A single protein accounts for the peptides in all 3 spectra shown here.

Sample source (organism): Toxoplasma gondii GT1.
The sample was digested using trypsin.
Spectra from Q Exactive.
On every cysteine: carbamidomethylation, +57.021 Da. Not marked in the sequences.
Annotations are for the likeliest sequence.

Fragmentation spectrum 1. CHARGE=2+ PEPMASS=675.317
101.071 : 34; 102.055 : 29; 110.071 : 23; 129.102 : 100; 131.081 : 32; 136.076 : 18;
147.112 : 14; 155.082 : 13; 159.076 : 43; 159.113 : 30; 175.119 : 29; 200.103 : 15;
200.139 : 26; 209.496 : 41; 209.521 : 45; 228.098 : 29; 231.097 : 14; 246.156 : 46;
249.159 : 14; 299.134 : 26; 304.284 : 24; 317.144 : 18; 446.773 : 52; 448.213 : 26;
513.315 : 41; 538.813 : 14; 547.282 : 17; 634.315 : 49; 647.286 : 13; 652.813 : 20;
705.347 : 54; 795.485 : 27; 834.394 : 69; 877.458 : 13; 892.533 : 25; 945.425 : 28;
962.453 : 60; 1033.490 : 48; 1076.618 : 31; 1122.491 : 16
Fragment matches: 175.119 -> y1, 246.156 -> y2, 448.213 -> y4, 547.282 -> y5, 634.315 -> y6, 705.347 -> y7, 834.394 -> y8, 962.453 -> y9, 1033.490 -> y10, 159.076 -> b2, 317.144 -> b4, 945.425 -> y9-NH3, 228.098 -> b3-H2O, 299.134 -> b4-H2O, 131.081 -> a2, 200.103 -> int(AQ), 101.071 -> imm. Q, 102.055 -> imm. E
Possible sequences:
  ASSAAQEASVSDAR (99%)
Probably co-isolated: GSQPSPPGKPLQR (2+, m/z 674.87): 513.315 -> y4, 795.485 -> y7, 892.533 -> y8, 1076.618 -> y10

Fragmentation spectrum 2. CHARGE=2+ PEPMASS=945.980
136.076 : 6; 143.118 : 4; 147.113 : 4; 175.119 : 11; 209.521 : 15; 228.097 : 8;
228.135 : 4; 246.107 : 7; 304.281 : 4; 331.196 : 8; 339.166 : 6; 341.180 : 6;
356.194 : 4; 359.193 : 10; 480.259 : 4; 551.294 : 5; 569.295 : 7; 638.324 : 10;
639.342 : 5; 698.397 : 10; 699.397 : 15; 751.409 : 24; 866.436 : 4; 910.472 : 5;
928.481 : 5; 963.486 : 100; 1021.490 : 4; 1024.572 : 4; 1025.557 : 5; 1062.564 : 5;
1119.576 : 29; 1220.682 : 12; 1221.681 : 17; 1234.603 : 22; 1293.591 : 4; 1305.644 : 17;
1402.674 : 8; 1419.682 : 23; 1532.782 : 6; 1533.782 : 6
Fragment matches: 175.119 -> y1, 480.259 -> y4, 551.294 -> y5, 638.324 -> y6, 751.409 -> y7, 866.436 -> y8, 963.486 -> y9, 1062.564 -> y10, 1119.576 -> y11, 1234.603 -> y12, 1305.644 -> y13, 1419.682 -> y14, 1532.782 -> y15, 246.107 -> b3, 359.193 -> b4, 928.481 -> b10, 1402.674 -> y14-NH3, 228.097 -> b3-H2O, 341.180 -> b4-H2O, 569.295 -> b6-NH3, 639.342 -> b7-H2O, 910.472 -> b10-H2O, 331.196 -> a4, 228.135 -> int(LN), 1533.782 -> y15 13C
Possible sequences:
  STGLLNADGVPDISAGFTR (99%)

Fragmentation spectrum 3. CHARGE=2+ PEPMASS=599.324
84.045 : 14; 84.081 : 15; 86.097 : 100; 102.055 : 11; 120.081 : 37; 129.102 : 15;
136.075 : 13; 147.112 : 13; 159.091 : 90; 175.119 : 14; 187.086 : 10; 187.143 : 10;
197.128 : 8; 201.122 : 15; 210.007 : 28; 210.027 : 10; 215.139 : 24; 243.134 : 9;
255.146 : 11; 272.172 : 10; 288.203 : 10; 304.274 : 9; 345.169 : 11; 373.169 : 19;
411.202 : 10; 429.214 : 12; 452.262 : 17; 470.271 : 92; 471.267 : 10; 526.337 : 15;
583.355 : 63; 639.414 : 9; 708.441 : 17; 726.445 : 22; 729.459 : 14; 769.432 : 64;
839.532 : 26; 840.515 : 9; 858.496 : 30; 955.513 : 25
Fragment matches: 175.119 -> y1, 272.172 -> y2, 470.271 -> y4, 583.355 -> y5, 769.432 -> y6, 955.513 -> y7, 243.134 -> b2, 429.214 -> b3, 255.146 -> y2-NH3, 452.262 -> y4-H2O, 411.202 -> b3-H2O, 102.055 -> a1, 215.139 -> a2, 84.045 -> imm. E-H2O, 86.097 -> imm. L/I, 159.091 -> imm. W
Possible sequences:
  ELWWLPTPR (99%)
Probably co-isolated: KGVLGALSLVEEVQLLK (3+, m/z 599.37): 147.112 -> y1, 526.337 -> b6, 639.414 -> b7, 726.445 -> b8, 839.532 -> b9, 858.496 -> y7

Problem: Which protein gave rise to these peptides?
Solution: RNA pseudouridine synthase superfamily protein (TGGT1_306660, S7UIG4).